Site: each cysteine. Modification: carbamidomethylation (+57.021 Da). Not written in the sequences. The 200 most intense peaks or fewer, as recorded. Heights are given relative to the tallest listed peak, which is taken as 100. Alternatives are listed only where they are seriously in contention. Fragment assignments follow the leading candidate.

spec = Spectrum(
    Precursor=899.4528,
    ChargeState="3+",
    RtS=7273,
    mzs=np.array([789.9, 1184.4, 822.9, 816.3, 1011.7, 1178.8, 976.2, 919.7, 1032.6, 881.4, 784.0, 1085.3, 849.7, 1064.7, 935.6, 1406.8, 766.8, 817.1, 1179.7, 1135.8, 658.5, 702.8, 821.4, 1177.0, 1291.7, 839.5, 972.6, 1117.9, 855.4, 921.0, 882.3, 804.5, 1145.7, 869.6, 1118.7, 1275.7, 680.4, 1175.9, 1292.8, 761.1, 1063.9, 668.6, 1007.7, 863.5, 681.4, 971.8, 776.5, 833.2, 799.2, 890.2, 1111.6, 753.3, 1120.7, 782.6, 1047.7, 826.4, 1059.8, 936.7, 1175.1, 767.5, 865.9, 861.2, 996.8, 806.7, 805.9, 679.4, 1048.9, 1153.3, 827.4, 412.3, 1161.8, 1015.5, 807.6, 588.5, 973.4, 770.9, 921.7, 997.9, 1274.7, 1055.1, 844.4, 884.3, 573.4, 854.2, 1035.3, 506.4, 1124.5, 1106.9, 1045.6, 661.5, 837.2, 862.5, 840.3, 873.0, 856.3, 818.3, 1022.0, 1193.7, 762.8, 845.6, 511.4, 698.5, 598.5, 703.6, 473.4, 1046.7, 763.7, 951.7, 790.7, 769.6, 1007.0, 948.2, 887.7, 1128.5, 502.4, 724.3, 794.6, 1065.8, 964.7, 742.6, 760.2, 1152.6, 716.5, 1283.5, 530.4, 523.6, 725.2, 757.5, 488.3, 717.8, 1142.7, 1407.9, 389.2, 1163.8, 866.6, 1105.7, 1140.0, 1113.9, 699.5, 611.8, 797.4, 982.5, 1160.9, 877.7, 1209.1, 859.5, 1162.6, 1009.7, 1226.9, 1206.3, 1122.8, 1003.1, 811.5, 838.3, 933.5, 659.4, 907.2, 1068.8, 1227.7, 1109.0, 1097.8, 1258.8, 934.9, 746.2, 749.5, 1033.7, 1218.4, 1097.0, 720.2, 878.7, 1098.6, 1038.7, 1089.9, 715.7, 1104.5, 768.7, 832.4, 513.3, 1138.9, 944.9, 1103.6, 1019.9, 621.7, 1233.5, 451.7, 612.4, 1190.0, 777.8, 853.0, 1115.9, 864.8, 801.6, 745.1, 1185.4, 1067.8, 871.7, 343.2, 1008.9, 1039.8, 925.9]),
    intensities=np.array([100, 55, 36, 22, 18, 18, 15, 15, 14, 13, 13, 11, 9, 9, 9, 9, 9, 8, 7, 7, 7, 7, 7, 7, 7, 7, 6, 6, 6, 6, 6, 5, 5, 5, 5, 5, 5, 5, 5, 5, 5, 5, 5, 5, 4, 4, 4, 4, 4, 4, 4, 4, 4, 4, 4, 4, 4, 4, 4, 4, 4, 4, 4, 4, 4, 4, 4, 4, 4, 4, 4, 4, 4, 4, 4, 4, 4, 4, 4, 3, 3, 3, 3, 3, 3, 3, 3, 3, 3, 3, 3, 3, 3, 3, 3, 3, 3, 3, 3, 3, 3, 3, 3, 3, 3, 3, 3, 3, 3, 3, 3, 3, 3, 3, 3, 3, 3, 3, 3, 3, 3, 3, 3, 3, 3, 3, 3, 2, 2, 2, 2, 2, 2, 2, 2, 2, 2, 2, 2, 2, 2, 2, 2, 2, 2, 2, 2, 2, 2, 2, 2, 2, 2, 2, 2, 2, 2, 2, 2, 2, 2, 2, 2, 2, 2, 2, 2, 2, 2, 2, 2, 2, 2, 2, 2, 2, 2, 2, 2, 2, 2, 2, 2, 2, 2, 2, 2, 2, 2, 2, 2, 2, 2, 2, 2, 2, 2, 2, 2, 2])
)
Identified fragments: y4 473.4, y7 804.5, y9 1032.6, y10 1145.7, y17(2+) 976.2, y18(2+) 1011.7, y19(2+) 1085.3, y21(2+) 1184.4, y21(3+) 789.9, y22(3+) 822.9, b7 746.2, b8 859.5, y21-18(3+) 784.0, y16(2+) or y8 919.7, y9 iso1 1033.7
Possible sequences:
* N(deam)DVPTFAICHGPQILIDTDDLKGR (80%)
* NDVPTFAICHGPQILIDTDDLKGR picked at isotope +1 (10%)
Protein: Uncharacterized protein SAV1875 (SAV1875, P0A0K0)
Species: Staphylococcus aureus
Precursor neutral mass: 2695.337 Da

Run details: Derived from Staphylococcus aureus subsp. aureus str. Newman. The peptides come from proteins digested with trypsin. Fragmentation was carried out by CID. Low-resolution MS/MS; allow 0.5 m/z on fragment masses.